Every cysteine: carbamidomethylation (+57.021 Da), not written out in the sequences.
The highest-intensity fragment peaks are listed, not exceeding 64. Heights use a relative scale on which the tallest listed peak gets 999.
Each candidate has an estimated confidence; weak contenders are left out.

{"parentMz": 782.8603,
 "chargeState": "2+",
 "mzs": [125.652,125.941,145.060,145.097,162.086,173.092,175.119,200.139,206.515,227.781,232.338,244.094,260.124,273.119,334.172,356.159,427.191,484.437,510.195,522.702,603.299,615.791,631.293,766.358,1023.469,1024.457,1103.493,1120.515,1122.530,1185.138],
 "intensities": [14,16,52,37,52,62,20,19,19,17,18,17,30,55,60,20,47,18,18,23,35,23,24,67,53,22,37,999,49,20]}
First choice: TASGQPGAEYWQNR, probability 99%
Mods: none
Molecular formula: C67H97N21O23
Monoisotopic mass: 1563.7066 Da
Precursor mass error: -0.4 ppm
Matched intensity: 78%
Protein: Peptidase M1 membrane alanine aminopeptidase domain-containing protein (SAMN05444388_104142, A0A1M5MDU4)
Position in protein: 58-71
Precursor neutral mass: 1563.706 Da
Residues whose order the peaks leave open: T1-A2, G4-Q5, G7-E9, W11-N13
Annotation: 145.060 SG internal, 145.097 a2, 173.092 b2, 175.119 y1, 260.124 b3, 273.119 SGQ internal, 427.191 b5-H2O, 603.299 y4, 615.791 y10-H2O²⁺, 766.358 y5, 1023.469 y8, 1103.493 y9-NH3, 1120.515 y9

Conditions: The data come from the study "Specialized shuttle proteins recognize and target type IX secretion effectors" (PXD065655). In terms of species, the sample is from Flavobacterium johnsoniae. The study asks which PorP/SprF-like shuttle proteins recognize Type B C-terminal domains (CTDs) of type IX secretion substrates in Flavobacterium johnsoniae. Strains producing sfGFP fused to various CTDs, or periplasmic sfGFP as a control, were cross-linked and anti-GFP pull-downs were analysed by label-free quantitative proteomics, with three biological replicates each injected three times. Conditions of this sample: strain: CJ1827 (streptomycin-resistant derivative of ATCC 17061); material: cell lysate; medium: Casitone Yeast Extract (CYE); extract: anti-GFP co-immunoprecipitation after DSSO cross-linking. Protease: trypsin. Source instrument: Q Exactive Plus. Charge deconvolution was applied to those fragments whose charge was readable.